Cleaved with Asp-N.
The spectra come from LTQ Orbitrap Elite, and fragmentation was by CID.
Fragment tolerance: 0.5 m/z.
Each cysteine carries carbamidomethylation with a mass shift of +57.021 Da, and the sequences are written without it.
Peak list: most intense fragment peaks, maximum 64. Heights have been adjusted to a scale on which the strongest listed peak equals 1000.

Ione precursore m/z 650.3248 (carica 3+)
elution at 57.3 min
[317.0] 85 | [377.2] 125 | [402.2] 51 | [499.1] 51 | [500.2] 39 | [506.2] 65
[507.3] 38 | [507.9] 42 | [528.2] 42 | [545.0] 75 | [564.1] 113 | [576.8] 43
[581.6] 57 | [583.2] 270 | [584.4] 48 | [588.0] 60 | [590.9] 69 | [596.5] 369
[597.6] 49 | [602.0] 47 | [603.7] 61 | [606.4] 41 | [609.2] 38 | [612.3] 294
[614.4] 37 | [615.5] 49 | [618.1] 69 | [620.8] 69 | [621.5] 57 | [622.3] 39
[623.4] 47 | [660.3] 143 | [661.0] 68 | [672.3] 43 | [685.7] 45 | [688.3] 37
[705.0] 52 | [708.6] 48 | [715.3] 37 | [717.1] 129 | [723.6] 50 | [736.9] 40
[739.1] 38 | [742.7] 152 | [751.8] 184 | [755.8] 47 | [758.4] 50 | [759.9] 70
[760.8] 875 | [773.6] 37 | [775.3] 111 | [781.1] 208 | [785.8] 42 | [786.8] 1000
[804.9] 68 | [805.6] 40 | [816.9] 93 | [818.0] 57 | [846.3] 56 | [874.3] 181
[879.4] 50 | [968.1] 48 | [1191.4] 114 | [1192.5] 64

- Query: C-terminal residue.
  A, that is, alanine.

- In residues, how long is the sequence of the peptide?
  A total of 18 residues.

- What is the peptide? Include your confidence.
  DSGGISIKPSQNMKEMRA
Posterior probability: 0.99
Could also be: n/a

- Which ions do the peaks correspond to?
  b4 at 317.0 | y3 at 377.2 | b6-H2O at 499.1 | y4 at 506.2 | y15^3 at 564.1 | y16^3 at 583.2 | y10^2 at 596.5 | b7-H2O or y17^3 at 612.3 | y11^2 at 660.3 | y12^2 at 717.1 | y13-NH3^2 or y13-H2O^2 at 751.8 | b8 at 758.4 | y13^2 at 760.8 | b15^2 at 786.8 | y14^2 at 816.9 | y16^2 at 874.3 | y7 at 879.4 | y10 at 1191.4 | y10 M+1 at 1192.5

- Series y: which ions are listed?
  y3, y4, y7, y10, y11, y12, y13, y14, y15 and y16.

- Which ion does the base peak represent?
  At m/z 786.8 the ion is b15^2, which denotes the first 15 residues (DSGGISIKPSQNMKE), charge 2+.

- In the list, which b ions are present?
  b4, b8 and b15.

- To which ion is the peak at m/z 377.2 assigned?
  The annotation at m/z 377.2 is y3, which stands for the last 3 residues (MRA), charge 1+.